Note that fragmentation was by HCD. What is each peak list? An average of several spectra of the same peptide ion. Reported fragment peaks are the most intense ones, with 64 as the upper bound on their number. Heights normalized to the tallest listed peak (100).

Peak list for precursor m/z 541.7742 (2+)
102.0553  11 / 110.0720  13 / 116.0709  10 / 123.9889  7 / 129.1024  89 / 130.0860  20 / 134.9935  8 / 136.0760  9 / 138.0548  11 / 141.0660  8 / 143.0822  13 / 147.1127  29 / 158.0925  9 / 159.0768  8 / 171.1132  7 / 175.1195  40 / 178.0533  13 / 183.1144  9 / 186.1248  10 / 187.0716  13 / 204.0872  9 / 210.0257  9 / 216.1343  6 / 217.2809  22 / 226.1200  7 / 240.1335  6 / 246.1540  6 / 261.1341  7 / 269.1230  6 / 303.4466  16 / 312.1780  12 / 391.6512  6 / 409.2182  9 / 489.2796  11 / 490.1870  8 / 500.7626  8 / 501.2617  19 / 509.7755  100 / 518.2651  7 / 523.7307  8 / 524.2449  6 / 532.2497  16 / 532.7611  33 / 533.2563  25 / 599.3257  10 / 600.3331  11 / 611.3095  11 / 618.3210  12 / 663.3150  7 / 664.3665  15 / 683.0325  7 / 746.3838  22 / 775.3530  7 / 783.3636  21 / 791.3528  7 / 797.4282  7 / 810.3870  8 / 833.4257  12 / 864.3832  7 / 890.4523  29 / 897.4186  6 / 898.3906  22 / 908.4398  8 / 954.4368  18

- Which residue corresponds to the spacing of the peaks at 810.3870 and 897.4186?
  Observed 87.0316, residue mass 87.0320, matched to serine (S).

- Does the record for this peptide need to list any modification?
  Yes, specifically oxidation on M7.

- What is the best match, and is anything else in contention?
  * KGSFNGM(ox)VAR (confidence 99%)

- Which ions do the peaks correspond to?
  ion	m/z
y(1)-NH3	158.0925
y(1)	175.1195
b(2)	186.1248
y(2)	246.1540
precursor-CH4SO++	509.7755
y(5)-NH3	532.2497
precursor-H2O++	532.7611
precursor-NH3++	533.2563
y(6)-CH4SO	599.3257
y(6)	663.3150
y(7)-CH4SO	746.3838
y(7)	810.3870
y(8)-CH4SO	833.4257
y(9)-CH4SO	890.4523
y(8)	897.4186
b(9)	908.4398
y(9)	954.4368

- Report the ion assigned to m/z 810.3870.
  m/z 810.3870, ion y(7), the last 7 residues (FNGMVAR), charge 1+.

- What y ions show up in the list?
  y1, y2, y6, y7, y8 and y9.

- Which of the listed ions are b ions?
  b2 and b9.

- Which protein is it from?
  Quinone reductase (chrR, P0AGE6), residues 16 to 25.